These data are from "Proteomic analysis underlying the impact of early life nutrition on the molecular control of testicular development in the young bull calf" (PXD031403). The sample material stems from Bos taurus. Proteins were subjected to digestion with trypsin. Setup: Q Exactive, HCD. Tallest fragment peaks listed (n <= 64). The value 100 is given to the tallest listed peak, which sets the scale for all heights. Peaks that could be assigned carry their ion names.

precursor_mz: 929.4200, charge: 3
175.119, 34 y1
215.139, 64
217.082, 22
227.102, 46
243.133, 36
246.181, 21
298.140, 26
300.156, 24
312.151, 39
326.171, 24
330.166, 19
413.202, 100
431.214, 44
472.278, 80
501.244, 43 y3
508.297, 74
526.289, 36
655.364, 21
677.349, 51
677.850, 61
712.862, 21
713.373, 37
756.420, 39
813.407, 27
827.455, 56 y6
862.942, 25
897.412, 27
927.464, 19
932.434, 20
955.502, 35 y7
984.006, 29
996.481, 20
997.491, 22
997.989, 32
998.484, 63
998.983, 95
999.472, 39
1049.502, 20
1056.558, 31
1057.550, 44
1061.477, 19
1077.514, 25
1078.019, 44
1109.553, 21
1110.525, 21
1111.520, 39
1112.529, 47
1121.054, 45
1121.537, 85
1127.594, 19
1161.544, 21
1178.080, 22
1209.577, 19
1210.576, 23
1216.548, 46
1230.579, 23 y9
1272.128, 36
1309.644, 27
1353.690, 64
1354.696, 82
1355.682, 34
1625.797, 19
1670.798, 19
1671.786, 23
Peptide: SAASYM[+15.9949]LFDPEDNVM[+15.9949]QQNLVYYR, weak, 60%
Likely co-fragmented peptide: DTLTISGTPEVTC[+57.0215]VVVDVGHDDPEVK, 3+, precursor 928.12. Ions: b2 217.08, y2 246.18, b3 330.17, b4 431.21, y4 472.28, y11 1209.58